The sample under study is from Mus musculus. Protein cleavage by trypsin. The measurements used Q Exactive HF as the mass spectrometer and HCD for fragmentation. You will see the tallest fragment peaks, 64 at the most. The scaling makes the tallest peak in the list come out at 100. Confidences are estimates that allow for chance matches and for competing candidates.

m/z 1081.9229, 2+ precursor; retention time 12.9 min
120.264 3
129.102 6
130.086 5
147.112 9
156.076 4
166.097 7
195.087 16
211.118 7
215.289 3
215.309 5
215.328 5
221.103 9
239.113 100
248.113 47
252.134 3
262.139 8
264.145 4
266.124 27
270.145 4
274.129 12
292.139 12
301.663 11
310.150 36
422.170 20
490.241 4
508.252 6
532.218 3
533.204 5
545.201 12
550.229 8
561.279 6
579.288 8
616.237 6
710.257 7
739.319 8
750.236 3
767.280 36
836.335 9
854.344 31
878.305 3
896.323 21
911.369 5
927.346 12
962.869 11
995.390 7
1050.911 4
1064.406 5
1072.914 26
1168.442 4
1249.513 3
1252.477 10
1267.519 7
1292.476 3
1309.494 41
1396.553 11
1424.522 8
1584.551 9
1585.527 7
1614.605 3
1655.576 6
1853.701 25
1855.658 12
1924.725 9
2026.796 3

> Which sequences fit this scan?
HTAPTAC[+57.0215]DGPC[+57.0215]VEGC[+57.0215]QC[+57.0215]DK [99%]

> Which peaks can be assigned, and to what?
239.113: b(2), 1309.494: y(11), 767.280: y(6), 310.150: b(3), 854.344: b(8), 1072.914: precursor-18^2, 1853.701: y(16), 896.323: y(7), 422.170: y(3), 545.201: int PTAC[+57.0215]D, 927.346: y(16)^2, 292.139: b(3)-18, 962.869: y(17)^2, 1396.553: b(13), 1252.477: y(10), 836.335: b(8)-18, 1924.725: y(17), 1584.551: y(13), 147.112: y(1), 221.103: b(2)-18, 1424.522: y(12), 262.139: y(2), 579.288: b(6), 739.319: b(7), 550.229: y(4), 211.118: a(2), 710.257: y(5), 1267.519: b(12), 995.390: y(8), 561.279: b(6)-18, 129.102: y(1)-18, 508.252: b(5), 1655.576: y(14), 911.369: b(9), 130.086: y(1)-17, 533.204: y(4)-17, 490.241: b(5)-18, 1168.442: b(11), 270.145: int TAP, 532.218: y(4)-18, 252.134: int TAP-18, 878.305: y(7)-18, 1292.476: y(11)-17, 1249.513: b(12)-18

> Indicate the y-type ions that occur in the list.
y1, y2, y3, y4, y5, y6, y7, y8, y10, y11, y12, y13, y14, y16 and y17.

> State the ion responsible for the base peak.
m/z 239.113 is due to b(2), that is, the first 2 residues (HT), charge 1+.

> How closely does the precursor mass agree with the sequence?
Theoretical m/z 1081.9215; mass error +1.2 ppm.

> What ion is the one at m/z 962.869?
m/z 962.869, ion y(17)^2, the last 17 residues (APTACDGPCVEGCQCDK), charge 2+.